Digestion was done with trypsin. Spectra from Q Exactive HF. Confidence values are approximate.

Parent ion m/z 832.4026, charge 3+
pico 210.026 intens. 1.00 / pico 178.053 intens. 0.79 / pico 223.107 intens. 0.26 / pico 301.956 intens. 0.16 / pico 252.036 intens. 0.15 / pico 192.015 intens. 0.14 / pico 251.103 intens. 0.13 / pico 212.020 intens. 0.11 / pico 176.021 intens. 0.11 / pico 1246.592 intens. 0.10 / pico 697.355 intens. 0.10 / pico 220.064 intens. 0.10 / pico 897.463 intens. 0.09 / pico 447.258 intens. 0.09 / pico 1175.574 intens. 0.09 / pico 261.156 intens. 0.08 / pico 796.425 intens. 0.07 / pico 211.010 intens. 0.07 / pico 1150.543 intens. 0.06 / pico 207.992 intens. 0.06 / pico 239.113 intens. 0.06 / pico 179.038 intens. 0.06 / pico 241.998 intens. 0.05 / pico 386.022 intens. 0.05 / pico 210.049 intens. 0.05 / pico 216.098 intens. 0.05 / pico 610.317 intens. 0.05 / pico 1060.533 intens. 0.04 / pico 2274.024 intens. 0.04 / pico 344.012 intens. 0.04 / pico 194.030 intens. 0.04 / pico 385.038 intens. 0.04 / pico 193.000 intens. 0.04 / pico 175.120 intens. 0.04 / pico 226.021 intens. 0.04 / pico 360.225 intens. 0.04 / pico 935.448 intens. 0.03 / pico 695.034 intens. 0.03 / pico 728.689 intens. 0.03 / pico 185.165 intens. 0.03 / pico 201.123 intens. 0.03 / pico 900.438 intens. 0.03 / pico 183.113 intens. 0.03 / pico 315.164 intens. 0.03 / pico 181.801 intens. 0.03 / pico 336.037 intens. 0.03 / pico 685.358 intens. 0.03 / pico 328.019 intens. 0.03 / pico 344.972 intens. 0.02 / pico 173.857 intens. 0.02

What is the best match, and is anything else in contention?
{"SYVDDKGGITNVADYTVSYSVNK": "secure"}

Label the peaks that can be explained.
261.156 is y2 | 360.225 is y3 | 447.258 is y4 | 610.317 is y5 | 697.355 is y6 | 796.425 is y7 | 897.463 is y8 | 1060.533 is y9 | 1175.574 is y10 | 1246.592 is y11 | 251.103 is b2 | 935.448 is b9 | 1150.543 is b11 | 223.107 is a2 | 315.164 is internal-TNV

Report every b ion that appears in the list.
b2, b9 and b11.